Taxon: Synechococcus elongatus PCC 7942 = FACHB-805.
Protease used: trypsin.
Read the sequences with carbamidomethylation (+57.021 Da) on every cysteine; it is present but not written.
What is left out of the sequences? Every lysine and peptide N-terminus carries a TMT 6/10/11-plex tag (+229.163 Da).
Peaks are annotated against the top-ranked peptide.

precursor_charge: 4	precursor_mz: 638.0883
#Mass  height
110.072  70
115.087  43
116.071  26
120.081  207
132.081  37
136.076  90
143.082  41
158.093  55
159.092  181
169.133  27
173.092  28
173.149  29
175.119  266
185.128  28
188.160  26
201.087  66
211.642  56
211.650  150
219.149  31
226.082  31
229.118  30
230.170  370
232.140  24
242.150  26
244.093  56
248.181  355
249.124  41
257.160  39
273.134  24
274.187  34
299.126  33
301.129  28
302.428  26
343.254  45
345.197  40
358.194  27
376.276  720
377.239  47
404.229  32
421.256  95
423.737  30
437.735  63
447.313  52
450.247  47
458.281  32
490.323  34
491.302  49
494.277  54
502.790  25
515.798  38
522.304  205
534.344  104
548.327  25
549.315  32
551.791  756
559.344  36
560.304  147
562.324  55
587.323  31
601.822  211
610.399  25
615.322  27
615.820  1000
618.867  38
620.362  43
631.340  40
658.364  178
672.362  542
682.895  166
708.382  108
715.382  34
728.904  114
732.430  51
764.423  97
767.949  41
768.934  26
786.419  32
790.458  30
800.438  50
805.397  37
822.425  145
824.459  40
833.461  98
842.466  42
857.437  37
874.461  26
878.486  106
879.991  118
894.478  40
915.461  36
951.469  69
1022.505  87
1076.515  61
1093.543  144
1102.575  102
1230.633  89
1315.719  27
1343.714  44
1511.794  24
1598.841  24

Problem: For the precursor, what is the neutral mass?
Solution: 2548.324 Da, found by subtracting 1.00728 from the m/z and multiplying the difference by 4.

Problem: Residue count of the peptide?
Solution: It has 19 residues.

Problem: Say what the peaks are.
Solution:
| m/z | ion |
|---|---|
| 175.119 | y1 +R |
| 274.187 | y2 +V |
| 421.256 | y3 +F |
| 522.304 | y4 +T |
| 708.382 | y5 +W |
| 822.425 | y6 +N |
| 951.469 | y7 +E |
| 1022.505 | y8 +A |
| 1093.543 | y9 +A |
| 345.197 | b1 +D |
| 874.461 | b5 |
| 437.735 | b5++ |
| 494.277 | b6++ +L |
| 1102.575 | b7 +D |
| 551.791 | b7++ |
| 1230.633 | b8 +Q |
| 615.820 | b8++ |
| 1343.714 | b9 +L |
| 672.362 | b9++ |
| 728.904 | b10++ +I |
| 764.423 | b11++ +A |
| 158.093 | y1-NH3 |
| 257.160 | y2-NH3 |
| 404.229 | y3-NH3 |
| 805.397 | y6-NH3 |
| 1076.515 | y9-NH3 |
| 715.382 | y12-H2O++ |
| 242.150 | b2-H2O++ |
| 631.340 | b3-NH3 |
| 857.437 | b5-NH3 |
| 1315.719 | a9 |
| 115.087 | AA-CO internal |
| 143.082 | AA internal |
| 173.092 | AE-CO internal |
| 185.128 | IA internal |
| 201.087 | AE internal |
| 229.118 | LD internal |
| 244.093 | DQ internal |
| 249.124 | TF internal |
| 273.134 | NW-CO internal |
| 301.129 | NW internal |
| 120.081 | immonium F |
| 159.092 | immonium W |
| 230.170 | intact tag |

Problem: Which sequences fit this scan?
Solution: DRFPELDQLIAAENWTFVR
Estimated confidence: 0.99
Lower-ranked matches: none

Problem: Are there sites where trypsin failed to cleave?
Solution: Uncut after R2; total 1.

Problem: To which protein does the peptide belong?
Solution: Photosystem II protein PsbQ (Synpcc7942_1678, Q31ML1), residues 85 to 103.

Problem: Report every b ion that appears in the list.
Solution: b1, b5, b6, b7, b8, b9, b10 and b11.

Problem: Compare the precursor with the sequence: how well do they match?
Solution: A theoretical m/z of 638.0892 puts the error at -1.4 ppm.